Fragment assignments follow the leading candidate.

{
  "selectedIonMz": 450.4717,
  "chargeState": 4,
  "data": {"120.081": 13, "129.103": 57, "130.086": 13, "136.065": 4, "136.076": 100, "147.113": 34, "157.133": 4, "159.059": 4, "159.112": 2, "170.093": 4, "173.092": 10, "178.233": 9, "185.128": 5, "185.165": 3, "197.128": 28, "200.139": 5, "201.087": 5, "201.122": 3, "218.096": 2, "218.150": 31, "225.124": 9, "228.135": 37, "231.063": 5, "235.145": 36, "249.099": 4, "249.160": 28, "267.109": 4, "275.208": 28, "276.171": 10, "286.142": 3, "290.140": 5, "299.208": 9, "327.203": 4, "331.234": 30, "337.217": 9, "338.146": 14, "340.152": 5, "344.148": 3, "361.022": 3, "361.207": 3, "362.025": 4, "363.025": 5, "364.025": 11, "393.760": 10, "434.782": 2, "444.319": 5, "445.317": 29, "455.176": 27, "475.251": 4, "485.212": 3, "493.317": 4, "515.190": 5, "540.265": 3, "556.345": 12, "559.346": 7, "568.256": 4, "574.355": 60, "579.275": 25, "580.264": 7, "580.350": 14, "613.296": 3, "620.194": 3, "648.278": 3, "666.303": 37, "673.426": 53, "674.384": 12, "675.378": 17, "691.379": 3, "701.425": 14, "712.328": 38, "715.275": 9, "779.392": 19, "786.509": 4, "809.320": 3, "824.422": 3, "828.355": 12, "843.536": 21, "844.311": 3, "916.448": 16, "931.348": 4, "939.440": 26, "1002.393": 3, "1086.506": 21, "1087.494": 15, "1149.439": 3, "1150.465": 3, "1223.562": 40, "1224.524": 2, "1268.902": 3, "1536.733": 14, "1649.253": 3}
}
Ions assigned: y1 at 147.113; y2 at 275.208; y4 at 493.317; y5 at 580.350; y7 at 824.422; y8 at 939.440; y9 at 1086.506; y10 at 1223.562; y12^2 at 712.328; y13 at 1536.733; y1-H2O at 129.103; y1-NH3 at 130.086; y6-H2O at 691.379; a2 at 235.145; internal AEH at 338.146; internal AEHF at 485.212; internal HFDD at 515.190; Imm-F at 120.081; Imm-Y at 136.076
Possible sequences:
#1 VYLAEHFDDESAFKK (very high)
Modifications: none; Calculated monoisotopic mass: 1797.8574 Da; Precursor error: +0.2 ppm; Bond coverage: 10 of 14; From protein: Calnexin (LOC113508548, A0A7E5X4Y7); Species: Trichoplusia ni; Measured neutral mass: 1797.858 Da; Order not shown by the fragments: V1-Y2, A4-E5, D9-E10, A12-F13

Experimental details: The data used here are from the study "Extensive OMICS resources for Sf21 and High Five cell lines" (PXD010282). Species listed for the study: Spodoptera frugiperda and Trichoplusia ni. Experimental condition: strain: High Five; material: cells; extract: tryptic peptides, high pH reversed-phase prefractionated; method: MaxQuant Andromeda peak list, HCD FTMS. The protease here was trypsin. Where isotope peaks gave a fragment's charge, it was converted to its singly charged m/z.